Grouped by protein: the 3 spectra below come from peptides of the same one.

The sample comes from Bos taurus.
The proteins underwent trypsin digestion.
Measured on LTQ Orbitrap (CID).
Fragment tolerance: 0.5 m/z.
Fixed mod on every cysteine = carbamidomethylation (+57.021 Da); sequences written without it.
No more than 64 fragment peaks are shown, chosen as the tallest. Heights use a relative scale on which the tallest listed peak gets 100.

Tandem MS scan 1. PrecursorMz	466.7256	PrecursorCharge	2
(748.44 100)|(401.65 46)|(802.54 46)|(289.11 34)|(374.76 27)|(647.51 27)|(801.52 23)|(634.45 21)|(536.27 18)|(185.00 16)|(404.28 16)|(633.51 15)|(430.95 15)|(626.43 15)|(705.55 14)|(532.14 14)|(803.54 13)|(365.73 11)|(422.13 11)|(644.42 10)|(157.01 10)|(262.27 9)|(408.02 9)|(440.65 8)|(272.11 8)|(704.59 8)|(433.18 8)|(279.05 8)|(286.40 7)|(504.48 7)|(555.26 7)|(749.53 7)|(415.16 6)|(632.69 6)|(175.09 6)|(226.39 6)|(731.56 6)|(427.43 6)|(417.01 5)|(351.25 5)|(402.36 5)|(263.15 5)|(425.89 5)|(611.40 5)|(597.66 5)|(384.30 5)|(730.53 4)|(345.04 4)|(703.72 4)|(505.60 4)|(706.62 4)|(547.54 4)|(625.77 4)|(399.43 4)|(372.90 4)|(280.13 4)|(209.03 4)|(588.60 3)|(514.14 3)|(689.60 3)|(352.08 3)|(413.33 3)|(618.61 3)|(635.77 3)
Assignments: 175.09: y1, 289.11: y2, 404.28: y3, 532.14: y4, 647.51: y5, 748.44: y6, 374.76: y6 2+, 185.00: b2, 286.40: b3, 644.42: b6, 626.43: b6-H2O, 749.53: y6 M+1
Ranked matches:
1. AITDQDNR - 0.99

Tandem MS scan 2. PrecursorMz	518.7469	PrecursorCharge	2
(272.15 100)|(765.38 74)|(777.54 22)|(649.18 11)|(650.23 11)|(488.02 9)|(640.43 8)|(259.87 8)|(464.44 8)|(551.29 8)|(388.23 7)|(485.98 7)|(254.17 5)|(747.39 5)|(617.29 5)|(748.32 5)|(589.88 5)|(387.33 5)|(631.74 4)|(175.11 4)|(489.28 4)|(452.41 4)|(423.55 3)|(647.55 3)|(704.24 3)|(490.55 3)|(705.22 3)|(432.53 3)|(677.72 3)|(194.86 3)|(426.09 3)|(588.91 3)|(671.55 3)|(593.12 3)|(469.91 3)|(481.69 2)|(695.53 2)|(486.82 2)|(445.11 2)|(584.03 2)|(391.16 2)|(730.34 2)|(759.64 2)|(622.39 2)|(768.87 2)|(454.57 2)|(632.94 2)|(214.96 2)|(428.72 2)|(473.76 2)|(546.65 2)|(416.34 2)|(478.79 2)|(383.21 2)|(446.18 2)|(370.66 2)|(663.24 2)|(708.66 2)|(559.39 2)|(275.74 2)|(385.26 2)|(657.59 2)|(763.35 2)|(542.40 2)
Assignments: 175.11: y1, 272.15: y2, 387.33: y3, 649.18: y5, 777.54: y6, 388.23: b3, 551.29: b4, 650.23: b5, 765.38: b6, 254.17: y2-H2O, 747.39: b6-H2O
Ranked matches:
1. MQQYVDPR - 0.99

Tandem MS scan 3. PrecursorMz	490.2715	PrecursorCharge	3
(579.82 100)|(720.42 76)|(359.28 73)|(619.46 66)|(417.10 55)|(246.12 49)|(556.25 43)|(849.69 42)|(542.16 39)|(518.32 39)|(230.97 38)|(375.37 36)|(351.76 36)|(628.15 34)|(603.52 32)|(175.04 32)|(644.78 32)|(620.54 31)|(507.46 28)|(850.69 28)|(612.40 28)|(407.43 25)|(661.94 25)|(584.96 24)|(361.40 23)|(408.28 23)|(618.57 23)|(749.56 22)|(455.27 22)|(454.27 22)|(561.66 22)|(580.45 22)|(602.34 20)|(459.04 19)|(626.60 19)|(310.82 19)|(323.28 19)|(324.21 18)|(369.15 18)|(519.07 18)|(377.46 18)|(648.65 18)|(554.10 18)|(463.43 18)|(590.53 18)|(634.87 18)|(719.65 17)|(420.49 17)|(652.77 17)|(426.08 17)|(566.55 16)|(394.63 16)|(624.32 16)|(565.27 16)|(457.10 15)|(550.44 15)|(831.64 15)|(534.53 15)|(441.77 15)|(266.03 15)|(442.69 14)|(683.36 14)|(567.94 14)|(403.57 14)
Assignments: 175.04: y1, 246.12: y2, 359.28: y3, 619.46: y5, 720.42: y6, 849.69: y7, 507.46: b4, 749.56: b6, 375.37: b6 2+, 426.08: b7 2+, 556.25: b9 2+, 612.40: b10 2+, 603.52: b10-H2O 2+ or b5-NH3
Ranked matches:
1. KHQLLETEMLAR - 0.99

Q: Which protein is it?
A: Spectrin alpha chain, erythrocytic 1 (SPTA1, F1MMQ8).